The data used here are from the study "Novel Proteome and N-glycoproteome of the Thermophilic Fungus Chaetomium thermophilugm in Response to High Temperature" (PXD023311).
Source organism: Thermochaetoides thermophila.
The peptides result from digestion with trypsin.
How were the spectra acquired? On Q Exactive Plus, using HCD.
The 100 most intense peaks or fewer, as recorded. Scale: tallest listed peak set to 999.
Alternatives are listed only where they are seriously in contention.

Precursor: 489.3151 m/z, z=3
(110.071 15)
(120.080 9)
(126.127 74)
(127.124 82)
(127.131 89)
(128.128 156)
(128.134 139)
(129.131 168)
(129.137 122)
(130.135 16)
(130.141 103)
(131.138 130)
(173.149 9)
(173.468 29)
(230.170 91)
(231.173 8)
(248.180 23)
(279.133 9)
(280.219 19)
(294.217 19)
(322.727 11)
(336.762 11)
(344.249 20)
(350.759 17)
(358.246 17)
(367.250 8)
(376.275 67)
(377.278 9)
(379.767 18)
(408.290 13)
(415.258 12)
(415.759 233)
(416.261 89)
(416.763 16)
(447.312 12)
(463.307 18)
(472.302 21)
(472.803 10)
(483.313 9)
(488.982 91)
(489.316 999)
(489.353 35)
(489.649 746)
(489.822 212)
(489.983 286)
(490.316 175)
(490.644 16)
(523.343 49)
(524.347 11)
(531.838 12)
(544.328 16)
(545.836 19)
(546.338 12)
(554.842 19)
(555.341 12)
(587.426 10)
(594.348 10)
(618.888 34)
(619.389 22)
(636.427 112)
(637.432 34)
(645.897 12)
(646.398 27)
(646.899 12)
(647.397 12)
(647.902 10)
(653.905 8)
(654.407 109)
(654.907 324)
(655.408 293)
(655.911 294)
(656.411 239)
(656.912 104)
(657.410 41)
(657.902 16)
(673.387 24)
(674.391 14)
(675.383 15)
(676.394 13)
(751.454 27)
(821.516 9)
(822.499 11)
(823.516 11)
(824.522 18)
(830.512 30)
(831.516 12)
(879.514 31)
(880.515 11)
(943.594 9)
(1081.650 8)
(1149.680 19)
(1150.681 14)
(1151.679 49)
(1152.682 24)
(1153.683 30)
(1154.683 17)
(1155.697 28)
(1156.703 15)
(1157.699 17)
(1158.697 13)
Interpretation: [TMT6plex]-K[TMT6plex]GAN[Deamidated]LFK[TMT6plex] (99%)
Chemical formula: C60[13C]12H119N12[15N]3O16; Precursor error: -2.6 ppm; Backbone bonds with an ion: 6 of 6; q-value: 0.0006; Observed mass: 1464.923 Da; Residues whose order the peaks leave open: none
Peaks accounted for: 120.080 is immonium F; 126.127 is reporter ion; 127.124 is reporter ion; 127.131 is reporter ion; 128.128 is reporter ion; 128.134 is reporter ion; 129.131 is reporter ion; 129.137 is reporter ion; 130.135 is reporter ion; 130.141 is reporter ion; 131.138 is reporter ion; 230.170 is tag ion; 231.173 is tag ion M+1; 294.217 is b1++; 322.727 is b2++; 358.246 is b3++; 376.275 is y1+; 377.278 is y1+ M+1; 415.759 is b4++; 416.261 is b4++ M+1; 416.763 is b4++ M+2; 472.302 is b5++; 472.803 is b5++ M+1; 483.313 is p-H2O+++; 489.316 is p+++; 489.649 is p+++ M+1; 489.983 is p+++ M+2; 490.316 is p+++ M+3; 523.343 is y2+; 524.347 is y2+ M+1; 545.836 is b6++; 546.338 is b6++ M+1; 587.426 is b1+; 636.427 is y3+; 637.432 is y3+ M+1; 751.454 is y4+; 830.512 is b4+; 831.516 is b4+ M+1; 879.514 is y6+; 880.515 is y6+ M+1; 943.594 is b5+